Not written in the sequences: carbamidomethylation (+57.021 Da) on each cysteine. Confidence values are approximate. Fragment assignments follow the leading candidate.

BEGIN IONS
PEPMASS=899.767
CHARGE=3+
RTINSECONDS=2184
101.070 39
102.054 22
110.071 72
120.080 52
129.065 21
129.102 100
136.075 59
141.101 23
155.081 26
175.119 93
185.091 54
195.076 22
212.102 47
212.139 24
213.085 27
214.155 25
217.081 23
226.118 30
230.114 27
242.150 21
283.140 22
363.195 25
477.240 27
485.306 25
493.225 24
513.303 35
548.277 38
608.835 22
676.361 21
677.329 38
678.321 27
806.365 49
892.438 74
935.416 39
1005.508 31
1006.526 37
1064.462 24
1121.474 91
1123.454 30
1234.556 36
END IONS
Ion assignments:
  101.070 Q immonium
  102.054 E immonium
  136.075 Y immonium
  175.119 y1
  212.102 QT-H2O internal
  214.155 IQ-CO internal
  217.081 SE internal
  230.114 QT internal
  242.150 IQ internal
  283.140 b3-H2O
  363.195 y3
  477.240 y4
  485.306 a5
  493.225 YSEI internal
  513.303 b5
  548.277 y5
  676.361 b6
  677.329 y6
  806.365 y7
  892.438 b8
  935.416 y8
  1005.508 b9
  1064.462 y9
  1121.474 y10
  1234.556 y11
Sequence: KGDLVYSEIQTTQLGEEEEANTSR - 99%
Formula: C112H181N31O46
Bond coverage: 14 of 23
Order not shown by the fragments: K1-V5, S7-E8, Q10-Q13, T22-S23

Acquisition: Sample conditions: run type: standard. The experiment used HCD for fragmentation. The peptides are synthetic standards.